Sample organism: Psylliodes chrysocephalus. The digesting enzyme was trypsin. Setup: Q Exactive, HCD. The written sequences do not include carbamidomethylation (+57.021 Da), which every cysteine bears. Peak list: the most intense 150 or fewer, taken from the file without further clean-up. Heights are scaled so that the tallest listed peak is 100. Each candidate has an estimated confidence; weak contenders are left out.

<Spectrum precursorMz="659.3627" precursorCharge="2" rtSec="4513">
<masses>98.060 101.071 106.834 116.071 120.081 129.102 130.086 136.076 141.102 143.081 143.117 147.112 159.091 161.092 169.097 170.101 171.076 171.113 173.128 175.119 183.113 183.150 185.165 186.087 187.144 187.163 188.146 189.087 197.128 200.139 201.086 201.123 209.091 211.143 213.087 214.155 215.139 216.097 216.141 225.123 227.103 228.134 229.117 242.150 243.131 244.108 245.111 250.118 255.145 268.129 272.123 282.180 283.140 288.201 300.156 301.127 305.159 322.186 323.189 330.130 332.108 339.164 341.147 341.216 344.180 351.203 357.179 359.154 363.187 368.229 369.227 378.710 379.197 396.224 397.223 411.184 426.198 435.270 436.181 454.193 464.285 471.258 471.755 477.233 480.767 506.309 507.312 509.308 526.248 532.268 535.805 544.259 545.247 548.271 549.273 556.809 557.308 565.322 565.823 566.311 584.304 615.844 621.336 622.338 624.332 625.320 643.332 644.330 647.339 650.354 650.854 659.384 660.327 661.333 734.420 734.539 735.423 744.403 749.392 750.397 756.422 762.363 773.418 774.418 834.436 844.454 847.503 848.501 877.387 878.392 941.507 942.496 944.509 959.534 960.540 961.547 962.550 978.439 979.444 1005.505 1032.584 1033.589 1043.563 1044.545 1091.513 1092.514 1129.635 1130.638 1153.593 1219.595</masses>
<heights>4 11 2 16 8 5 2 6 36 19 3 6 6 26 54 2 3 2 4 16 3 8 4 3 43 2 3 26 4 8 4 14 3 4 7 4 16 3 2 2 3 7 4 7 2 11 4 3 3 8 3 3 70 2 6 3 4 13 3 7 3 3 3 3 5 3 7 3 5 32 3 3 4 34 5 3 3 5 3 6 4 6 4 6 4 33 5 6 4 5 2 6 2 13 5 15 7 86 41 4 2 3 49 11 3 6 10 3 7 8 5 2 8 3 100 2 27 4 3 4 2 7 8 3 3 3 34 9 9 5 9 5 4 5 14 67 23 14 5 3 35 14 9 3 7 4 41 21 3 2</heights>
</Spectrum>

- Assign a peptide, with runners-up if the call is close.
  STPANIIDALFR, probability 99%

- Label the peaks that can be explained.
  * 120.08 = Imm-F
* 141.10 = internal PA-CO
* 161.09 = a2
* 169.10 = internal PA
* 170.10 = internal PA isotope
* 171.08 = b2-H2O
* 175.12 = y1
* 186.09 = internal AN
* 189.09 = b2
* 200.14 = internal NI-CO
* 201.12 = internal ID-CO
* 228.13 = internal NI
* 229.12 = internal ID
* 268.13 = b3-H2O
* 283.14 = internal PAN
* 300.16 = internal IDA
* 305.16 = y2-NH3
* 322.19 = y2
* 323.19 = y2 isotope
* 339.16 = b4-H2O
* 341.22 = internal NII
* 357.18 = b4
* 396.22 = internal PANI
* 397.22 = internal PANI isotope
* 435.27 = y3
* 454.19 = b5-NH3
* 506.31 = y4
* 507.31 = y4 isotope
* 509.31 = internal PANII
* 556.81 = y10-NH3++
* 557.31 = y10-NH3++ isotope
* 565.32 = y10++
* 565.82 = y10++ isotope
* 584.30 = b6
* 615.84 = y11++
* 621.34 = y5
* 622.34 = y5 isotope
* 624.33 = internal PANIID
* 650.35 = precursor-H2O++
* 650.85 = precursor-H2O++ isotope
* 734.42 = y6
* 735.42 = y6 isotope
* 847.50 = y7
* 848.50 = y7 isotope
* 961.55 = y8
* 962.55 = y8 isotope
* 1032.58 = y9
* 1033.59 = y9 isotope
* 1129.64 = y10
* 1130.64 = y10 isotope

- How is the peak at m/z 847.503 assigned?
  mz=847.503; ion=y7; description=the last 7 residues (IIDALFR), charge 1+

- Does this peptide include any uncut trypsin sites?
  No.

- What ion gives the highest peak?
  The signal at m/z 734.420 corresponds to y6, namely the last 6 residues (IDALFR), charge 1+.